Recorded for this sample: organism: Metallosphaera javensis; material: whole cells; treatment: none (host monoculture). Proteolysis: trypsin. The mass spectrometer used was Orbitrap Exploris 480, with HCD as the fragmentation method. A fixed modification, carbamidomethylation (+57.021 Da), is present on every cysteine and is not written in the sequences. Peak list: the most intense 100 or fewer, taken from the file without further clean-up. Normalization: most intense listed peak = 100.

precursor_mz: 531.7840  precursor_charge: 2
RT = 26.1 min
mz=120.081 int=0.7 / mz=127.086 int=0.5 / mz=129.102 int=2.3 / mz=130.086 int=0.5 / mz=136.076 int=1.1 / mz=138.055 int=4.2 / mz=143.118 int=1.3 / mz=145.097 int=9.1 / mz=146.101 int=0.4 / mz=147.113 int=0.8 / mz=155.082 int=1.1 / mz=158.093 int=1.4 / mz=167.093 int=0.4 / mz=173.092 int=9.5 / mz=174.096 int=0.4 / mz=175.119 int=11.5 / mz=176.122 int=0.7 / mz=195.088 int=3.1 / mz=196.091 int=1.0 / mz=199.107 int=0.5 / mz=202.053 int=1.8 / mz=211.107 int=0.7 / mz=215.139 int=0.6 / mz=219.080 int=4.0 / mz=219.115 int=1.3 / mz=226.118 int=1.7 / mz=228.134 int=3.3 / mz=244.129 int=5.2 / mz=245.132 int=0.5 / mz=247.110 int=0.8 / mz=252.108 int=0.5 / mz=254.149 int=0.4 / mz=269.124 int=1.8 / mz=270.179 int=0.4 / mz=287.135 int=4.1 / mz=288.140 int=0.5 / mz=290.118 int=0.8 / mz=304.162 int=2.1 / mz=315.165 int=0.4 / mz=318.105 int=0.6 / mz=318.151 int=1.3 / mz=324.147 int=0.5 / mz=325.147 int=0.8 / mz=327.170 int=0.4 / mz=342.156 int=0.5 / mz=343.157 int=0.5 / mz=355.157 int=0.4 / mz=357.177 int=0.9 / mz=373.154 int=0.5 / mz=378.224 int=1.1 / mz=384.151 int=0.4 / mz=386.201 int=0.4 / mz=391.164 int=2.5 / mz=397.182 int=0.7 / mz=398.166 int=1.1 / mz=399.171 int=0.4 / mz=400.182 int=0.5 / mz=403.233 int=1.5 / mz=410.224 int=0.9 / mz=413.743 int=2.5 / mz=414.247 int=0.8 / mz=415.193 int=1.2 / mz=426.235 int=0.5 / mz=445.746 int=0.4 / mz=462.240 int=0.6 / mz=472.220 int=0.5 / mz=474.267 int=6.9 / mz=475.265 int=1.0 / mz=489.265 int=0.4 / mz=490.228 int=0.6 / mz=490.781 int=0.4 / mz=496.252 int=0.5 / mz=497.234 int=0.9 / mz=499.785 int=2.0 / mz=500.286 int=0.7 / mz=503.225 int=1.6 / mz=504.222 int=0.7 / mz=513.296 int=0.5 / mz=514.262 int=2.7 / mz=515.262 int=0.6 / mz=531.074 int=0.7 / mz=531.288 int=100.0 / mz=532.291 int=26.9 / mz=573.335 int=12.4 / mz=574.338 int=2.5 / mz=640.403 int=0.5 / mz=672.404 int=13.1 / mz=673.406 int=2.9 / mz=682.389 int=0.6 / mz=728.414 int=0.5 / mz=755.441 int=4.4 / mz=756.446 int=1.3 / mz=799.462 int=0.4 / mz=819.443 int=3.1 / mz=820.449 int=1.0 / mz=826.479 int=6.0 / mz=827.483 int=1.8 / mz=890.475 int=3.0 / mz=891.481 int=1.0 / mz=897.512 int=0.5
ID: TAAM[+15.9949]VVAVER (very strong, 99%)
Formula: C44H79N13O15S
Precursor error: -0.5 ppm
Share of listed intensity explained: 43%
Cleavages seen: 8 of 9
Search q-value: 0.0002
Residues whose order the peaks leave open: T1-A2
Explained peaks: 672.404 = y6; 573.335 = y5; 175.119 = y1; 173.092 = b2; 145.097 = a2; 474.267 = y4; 826.479 = y8-CH4SO; 244.129 = b3; 755.441 = y7-CH4SO; 287.135 = y2-NH3; 219.080 = internal AM[+15.9949]; 819.443 = y7; 890.475 = y8; 673.406 = y6 isotope; 574.338 = y5 isotope; 391.164 = b4; 413.743 = y8-CH4SO 2+; 304.162 = y2; 499.785 = parent-CH4SO 2+; 827.483 = y8-CH4SO isotope; 226.118 = b3-H2O; 403.233 = y3; 158.093 = y1-NH3; 219.115 = internal M[+15.9949]V-CO; 756.446 = y7-CH4SO isotope; 318.151 = internal AM[+15.9949]V; 155.082 = b2-H2O; 378.224 = y7-CH4SO 2+; 891.481 = y8 isotope; 820.449 = y7 isotope; 410.224 = y7 2+; 247.110 = internal M[+15.9949]V; 290.118 = internal AAM[+15.9949]; 414.247 = y8-CH4SO 2+ isotope; 500.286 = parent-CH4SO 2+ isotope; 176.122 = y1 isotope; 490.228 = b5; 462.240 = a5; 897.512 = y9-CH4SO; 426.235 = b5-CH4SO; 373.154 = b4-H2O; 288.140 = y2-NH3 isotope; 245.132 = b3 isotope; 472.220 = b5-H2O; 386.201 = y3-NH3; 270.179 = internal VVA; 445.746 = y8 2+; 174.096 = b2 isotope; 146.101 = a2 isotope